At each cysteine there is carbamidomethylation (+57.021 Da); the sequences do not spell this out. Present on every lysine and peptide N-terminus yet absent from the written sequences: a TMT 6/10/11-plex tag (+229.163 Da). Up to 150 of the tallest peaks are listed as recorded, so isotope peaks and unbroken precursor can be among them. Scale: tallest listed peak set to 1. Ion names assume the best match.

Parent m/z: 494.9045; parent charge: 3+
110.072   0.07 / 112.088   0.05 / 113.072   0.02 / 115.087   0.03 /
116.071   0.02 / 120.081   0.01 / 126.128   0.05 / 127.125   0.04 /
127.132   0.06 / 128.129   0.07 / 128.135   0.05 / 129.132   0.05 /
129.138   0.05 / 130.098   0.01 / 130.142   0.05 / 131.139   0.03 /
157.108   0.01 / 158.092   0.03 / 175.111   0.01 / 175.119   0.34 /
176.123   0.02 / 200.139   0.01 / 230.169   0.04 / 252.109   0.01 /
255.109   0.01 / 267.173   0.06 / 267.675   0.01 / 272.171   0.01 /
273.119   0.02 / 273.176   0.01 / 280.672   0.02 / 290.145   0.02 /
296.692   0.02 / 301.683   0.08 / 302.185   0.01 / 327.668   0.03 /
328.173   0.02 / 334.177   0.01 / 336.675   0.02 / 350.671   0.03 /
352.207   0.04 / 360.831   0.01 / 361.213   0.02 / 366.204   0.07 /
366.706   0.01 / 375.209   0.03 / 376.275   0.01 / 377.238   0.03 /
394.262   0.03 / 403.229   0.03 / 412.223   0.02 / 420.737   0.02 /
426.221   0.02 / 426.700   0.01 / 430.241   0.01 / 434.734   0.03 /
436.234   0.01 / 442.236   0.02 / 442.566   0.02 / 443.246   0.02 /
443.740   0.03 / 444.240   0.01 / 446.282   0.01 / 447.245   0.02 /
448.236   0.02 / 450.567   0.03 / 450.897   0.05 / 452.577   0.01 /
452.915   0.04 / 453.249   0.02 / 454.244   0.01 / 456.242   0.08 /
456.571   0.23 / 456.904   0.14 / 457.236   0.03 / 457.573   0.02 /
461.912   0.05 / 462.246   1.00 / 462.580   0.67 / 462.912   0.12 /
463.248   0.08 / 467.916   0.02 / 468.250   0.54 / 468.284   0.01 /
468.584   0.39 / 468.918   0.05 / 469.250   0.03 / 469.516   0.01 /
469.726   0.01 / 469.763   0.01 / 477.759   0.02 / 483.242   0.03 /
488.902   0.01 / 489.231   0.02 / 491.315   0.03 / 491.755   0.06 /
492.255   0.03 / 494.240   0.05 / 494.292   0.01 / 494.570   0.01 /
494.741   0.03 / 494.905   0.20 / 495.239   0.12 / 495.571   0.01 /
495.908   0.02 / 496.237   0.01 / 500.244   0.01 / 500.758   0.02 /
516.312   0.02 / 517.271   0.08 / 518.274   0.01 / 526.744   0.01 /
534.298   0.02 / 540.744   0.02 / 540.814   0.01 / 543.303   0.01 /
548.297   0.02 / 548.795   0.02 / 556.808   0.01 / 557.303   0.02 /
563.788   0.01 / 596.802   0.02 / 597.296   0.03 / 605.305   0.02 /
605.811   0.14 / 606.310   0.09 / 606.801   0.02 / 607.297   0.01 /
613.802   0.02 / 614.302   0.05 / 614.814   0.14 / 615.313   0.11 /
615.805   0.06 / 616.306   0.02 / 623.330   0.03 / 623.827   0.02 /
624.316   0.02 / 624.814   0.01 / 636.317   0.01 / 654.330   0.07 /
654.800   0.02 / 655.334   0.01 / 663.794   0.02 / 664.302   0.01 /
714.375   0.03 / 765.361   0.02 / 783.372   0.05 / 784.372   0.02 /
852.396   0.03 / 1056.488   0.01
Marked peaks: 175.119 is y1, 290.145 is y2, 403.229 is y3, 517.271 is y4, 654.330 is y5, 327.668 is y5++, 783.372 is y6, 377.238 is b1, 267.173 is b2++, 350.671 is b3++, 540.744 is b6++, 654.800 is b8++, 157.108 is y1-H2O, 158.092 is y1-NH3, 273.119 is y2-NH3, 500.244 is y4-NH3, 636.317 is y5-H2O, 765.361 is y6-H2O, 852.396 is y7-H3PO4, 426.700 is y7-H3PO4++, 516.312 is b2-NH3, 301.683 is b3-H3PO4++, 366.204 is b4-H3PO4++, 434.734 is b5-H3PO4++, 491.755 is b6-H3PO4++, 548.297 is b7-H3PO4++, 605.811 is b8-H3PO4++, 462.246 is parent-H3PO4+++, 488.902 is parent-H2O+++, 489.231 is parent-NH3+++, 494.905 is parent+++, 252.109 is int. HN, 110.072 is H immonium, 112.088 is R-NH3 immonium, 120.081 is F immonium, 230.169 is cleaved tag, 126.128 is reporter ion, 127.125 is reporter ion, 127.132 is reporter ion, 128.129 is reporter ion, 128.135 is reporter ion, 129.132 is reporter ion, 129.138 is reporter ion, 130.142 is reporter ion, 131.139 is reporter ion, 176.123 is y1 isotope, 267.675 is b2++ isotope, 302.185 is b3-H3PO4++ isotope, 328.173 is y5++ isotope, 366.706 is b4-H3PO4++ isotope, 462.580 is parent-H3PO4+++ isotope, 462.912 is parent-H3PO4+++ 2nd isotope, 463.248 is parent-H3PO4+++ 3rd isotope, 492.255 is b6-H3PO4++ isotope, 495.239 is parent+++ isotope, 495.571 is parent+++ 2nd isotope, 518.274 is y4 isotope, 548.795 is b7-H3PO4++ isotope, 606.310 is b8-H3PO4++ isotope, 655.334 is y5 isotope, 784.372 is y6 isotope
First choice: FRS(ph)EHNLDR - 99%
Modified residues: phosphorylation on S3
Mass error: -4.2 ppm
Share of listed intensity explained: 57%

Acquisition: Origin (species): Danio rerio. Proteolytic enzyme: trypsin. Which instrument and fragmentation? Q Exactive Plus and HCD.